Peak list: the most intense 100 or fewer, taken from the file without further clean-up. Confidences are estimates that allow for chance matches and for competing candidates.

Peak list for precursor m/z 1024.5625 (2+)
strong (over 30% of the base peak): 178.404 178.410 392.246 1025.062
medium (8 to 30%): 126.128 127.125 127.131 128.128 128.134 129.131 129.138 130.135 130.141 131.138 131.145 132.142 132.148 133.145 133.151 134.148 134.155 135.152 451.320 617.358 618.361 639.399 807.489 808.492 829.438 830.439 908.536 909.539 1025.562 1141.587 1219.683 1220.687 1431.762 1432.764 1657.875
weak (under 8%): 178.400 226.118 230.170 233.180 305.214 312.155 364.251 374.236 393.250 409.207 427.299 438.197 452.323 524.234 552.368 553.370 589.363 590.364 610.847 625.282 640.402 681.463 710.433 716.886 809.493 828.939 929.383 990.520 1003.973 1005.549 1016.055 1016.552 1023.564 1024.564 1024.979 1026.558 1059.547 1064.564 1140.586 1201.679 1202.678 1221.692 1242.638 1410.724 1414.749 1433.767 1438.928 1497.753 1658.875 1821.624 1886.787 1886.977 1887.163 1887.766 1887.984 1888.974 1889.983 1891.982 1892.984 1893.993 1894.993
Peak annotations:
  126.128 reporter ion
  127.125 reporter ion
  127.131 reporter ion
  128.128 reporter ion
  128.134 reporter ion
  129.131 reporter ion
  129.138 reporter ion
  130.135 reporter ion
  130.141 reporter ion
  131.138 reporter ion
  131.145 reporter ion
  132.142 reporter ion
  132.148 reporter ion
  133.145 reporter ion
  133.151 reporter ion
  134.148 reporter ion
  134.155 reporter ion
  135.152 reporter ion
  226.118 PQ internal
  305.214 cleaved tag
  312.155 DPV internal
  364.251 a1
  392.246 b1
  393.250 b1 isotope
  409.207 PDPV internal
  438.197 PQPD internal
  451.320 y1
  452.323 y1 isotope
  524.234 PDPVD internal
  552.368 y2
  553.370 y2 isotope
  589.363 a3
  590.364 a3 isotope
  617.358 b3
  618.361 b3 isotope
  625.282 PDPVDT internal
  639.399 y3
  640.402 y3 isotope
  710.433 y4
  807.489 y5
  808.492 y5 isotope
  809.493 y5 2nd isotope
  828.939 y13++
  829.438 b5
  830.439 b5 isotope
  908.536 y6
  909.539 y6 isotope
  1005.549 y7-H2O
  1016.055 p-NH3++
  1016.552 p-NH3++ isotope
  1024.564 p++
  1140.586 b8
  1141.587 b8 isotope
  1201.679 y9-H2O
  1202.678 y9-H2O isotope
  1219.683 y9
  1220.687 y9 isotope
  1221.692 y9 2nd isotope
  1414.749 y11-NH3
  1431.762 y11
Best match: (+304.21)-SPQPDPVDTPASTK(+304.21)
Certainty: confident, 99%
Calculated monoisotopic mass: 2047.1083 Da
Precursor mass error: +1.1 ppm
Intensity explained: 63%
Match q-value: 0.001
From protein: Proliferation marker protein Ki-67 (MKI67, P46013)
Residues: 2344-2357
Species: Homo sapiens
Order not shown by the fragments: P2-Q3, P4-D5, P6-D8

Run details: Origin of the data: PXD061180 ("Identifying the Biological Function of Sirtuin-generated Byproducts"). This sample is of Homo sapiens origin. The protein sample was treated with trypsin for digestion. Spectra were recorded on Orbitrap Fusion Lumos using HCD fragmentation.